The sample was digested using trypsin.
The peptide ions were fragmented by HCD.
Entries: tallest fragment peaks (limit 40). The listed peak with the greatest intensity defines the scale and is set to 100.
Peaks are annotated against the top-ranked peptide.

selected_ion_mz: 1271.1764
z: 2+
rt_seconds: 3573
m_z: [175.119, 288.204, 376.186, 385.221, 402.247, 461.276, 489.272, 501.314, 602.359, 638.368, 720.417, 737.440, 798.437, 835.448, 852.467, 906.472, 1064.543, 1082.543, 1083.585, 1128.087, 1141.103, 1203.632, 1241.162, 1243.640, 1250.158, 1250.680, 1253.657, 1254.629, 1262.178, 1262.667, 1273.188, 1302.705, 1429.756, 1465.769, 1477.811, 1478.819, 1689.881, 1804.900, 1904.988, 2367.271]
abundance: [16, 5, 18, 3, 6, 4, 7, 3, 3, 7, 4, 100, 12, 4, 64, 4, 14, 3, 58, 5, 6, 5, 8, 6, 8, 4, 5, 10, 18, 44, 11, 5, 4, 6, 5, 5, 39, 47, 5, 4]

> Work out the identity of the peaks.
y1 175.119, y2 288.204, y3 402.247, y4 501.314, y5 638.368, y6 737.440, y7 852.467, y9 1064.543, y13^2 798.437, y15^2 906.472, y18^2 1083.585, y19^2 1141.103, b3 376.186, b4 489.272, b5 602.359, b12 1477.811, b14 1689.881, b15 1804.900, b20 2367.271, y3-NH3 385.221, y6-NH3 720.417, y7-NH3 835.448, y10-NH3 1203.632, y11-NH3 1302.705, y12-NH3 1465.769, a4 461.276, prec-H2O^2 1262.178, prec-NH3^2 1262.667, b12 iso1 1478.819

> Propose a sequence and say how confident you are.
LFDLIQSELYVRPDDVHVNIR
Match confidence: 0.99
Alternative assignments: n/a

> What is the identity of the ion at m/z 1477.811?
Ion: b12. m/z: 1477.811. Corresponds to the first 12 residues (LFDLIQSELYVR), charge 1+.

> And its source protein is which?
RanBP2-like and GRIP domain-containing protein 3 (RGPD3, A6NKT7), residues 150 to 170 (shared; other genes: 4).